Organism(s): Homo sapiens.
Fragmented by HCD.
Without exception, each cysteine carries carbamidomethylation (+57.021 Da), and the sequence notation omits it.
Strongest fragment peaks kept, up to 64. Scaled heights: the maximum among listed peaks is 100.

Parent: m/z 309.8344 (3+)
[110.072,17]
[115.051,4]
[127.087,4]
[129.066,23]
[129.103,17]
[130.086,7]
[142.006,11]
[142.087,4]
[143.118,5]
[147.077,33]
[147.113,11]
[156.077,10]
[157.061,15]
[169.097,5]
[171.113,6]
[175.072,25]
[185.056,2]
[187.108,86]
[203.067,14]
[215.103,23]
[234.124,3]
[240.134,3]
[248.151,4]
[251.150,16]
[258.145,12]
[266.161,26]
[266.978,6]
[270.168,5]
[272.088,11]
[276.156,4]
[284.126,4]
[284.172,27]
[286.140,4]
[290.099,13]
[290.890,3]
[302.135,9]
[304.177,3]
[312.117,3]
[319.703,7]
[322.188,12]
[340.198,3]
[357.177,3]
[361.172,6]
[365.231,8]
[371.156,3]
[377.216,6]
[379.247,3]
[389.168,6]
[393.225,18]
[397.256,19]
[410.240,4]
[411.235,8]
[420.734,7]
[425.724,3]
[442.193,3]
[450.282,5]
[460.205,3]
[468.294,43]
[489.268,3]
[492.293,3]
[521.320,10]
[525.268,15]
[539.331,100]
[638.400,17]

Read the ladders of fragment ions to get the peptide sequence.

Converting the precursor at m/z 309.8344 (3+) to neutral mass gives 926.481 Da.

y series read C-terminus first; origin at water plus a proton (19.018):
y1 147.113: +128.095 = K
y2 284.172: +137.059 = H
y3 397.256: +113.084 = L/I
y4 468.294: +71.038 = A
y5 539.331: +71.037 = A
y6 638.400: +99.069 = V
Remaining mass between the last y ion and MH+: 289.09 = a gap consistent with C(+57.02) + E

b series (read from the N-terminus; start 1.007, a proton):
b2 175.072: +174.065 = tentatively S + S
b3 290.099: +115.027 = D
b4 389.168: +99.069 = V
b5 460.205: +71.037 = A

Result: [gap 174.065]DVAALHK, incomplete where a mass is shown. L stands for leucine or isoleucine, which have the same mass.

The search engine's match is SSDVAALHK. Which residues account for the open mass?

The gap of 174.065 is SS, calculated 174.064.
Total: 926.482 Da calculated, 926.481 Da from the precursor.

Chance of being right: 99%
Labelled peaks: 539.331: y5 | 187.108: internal DV-CO | 468.294: y4 | 147.077: a2 | 284.172: y2 | 266.161: y2-H2O | 175.072: b2 | 215.103: internal DV | 397.256: y3 | 393.225: internal AALH | 638.400: y6 | 110.072: H immonium | 129.103: y1-H2O | 251.150: internal LH | 157.061: b2-H2O | 203.067: internal SD | 290.099: b3 | 322.188: internal ALH | 272.088: b3-H2O | 147.113: y1 | 302.135: internal SDV | 319.703: y6 2+ | 420.734: y8 2+ | 130.086: y1-NH3 | 171.113: internal VA | 361.172: a4 | 389.168: b4 | 377.216: y7 2+ | 143.118: internal VA-CO | 450.282: y4-H2O | 270.168: y5 2+ | 286.140: internal DVA | 284.126: internal SDV-H2O | 379.247: y3-H2O | 371.156: b4-H2O | 460.205: b5 | 442.193: b5-H2O | 357.177: internal DVAA | 185.056: internal SD-H2O